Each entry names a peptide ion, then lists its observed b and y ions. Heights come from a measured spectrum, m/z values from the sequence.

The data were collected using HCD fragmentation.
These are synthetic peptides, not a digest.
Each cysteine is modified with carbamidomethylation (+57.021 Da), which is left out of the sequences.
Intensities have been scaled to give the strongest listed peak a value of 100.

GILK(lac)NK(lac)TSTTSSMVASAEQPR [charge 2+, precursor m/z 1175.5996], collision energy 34
171.11 14 b2
175.12 22 y1
272.17 43 y2
284.20 18 b3
400.23 34 y3
484.31 9 b4
529.27 21 y4
600.31 27 y5
687.34 48 y6
758.38 78 y7
798.47 9 b6
857.45 29 y8
988.49 26 y9
1075.52 33 y10
1162.55 51 y11
1263.60 64 y12
1364.65 59 y13
1451.68 99 y14
1552.73 100 y15
1752.84 27 y16
1866.89 27 y17

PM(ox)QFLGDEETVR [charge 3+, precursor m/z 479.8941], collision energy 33
175.12 100 y1
245.10 33 b2
274.19 13 y2
373.15 70 b3
375.24 23 y3
504.28 20 y4
520.22 97 b4
597.29 14 y10^2
633.31 19 b5
633.32 19 y5
748.35 9 y6
805.35 20 b7
805.37 20 y7

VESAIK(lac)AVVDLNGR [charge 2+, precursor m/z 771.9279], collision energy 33
175.12 9 y1
229.12 29 b2
232.14 4 y2
316.15 13 b3
346.18 8 y3
387.19 16 b4
459.27 32 y4
500.27 6 b5
522.30 2 y9^2
574.29 24 y5
578.84 1 y10^2
673.36 39 y6
700.39 2 b6
771.42 7 b7
772.43 49 y7
843.47 99 y8
870.49 2 b8
1043.58 100 y9
1156.67 30 y10
1227.71 10 y11
1314.74 21 y12
1443.78 1 y13

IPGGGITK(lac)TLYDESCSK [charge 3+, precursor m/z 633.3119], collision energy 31
147.11 100 y1
211.14 28 b2
234.14 36 y2
325.19 21 b4
382.21 45 b5
394.18 2 y3
449.26 22 b9^2
495.29 29 b6
596.34 52 b7
815.89 16 y14^2
832.90 12 b15^2
897.50 39 b9
1010.59 8 b10

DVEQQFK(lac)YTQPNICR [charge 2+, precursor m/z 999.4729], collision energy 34
175.12 95 y1
215.10 100 b2
344.15 65 b3
472.20 51 b4
600.26 38 b5
747.33 23 b6
1398.68 11 y10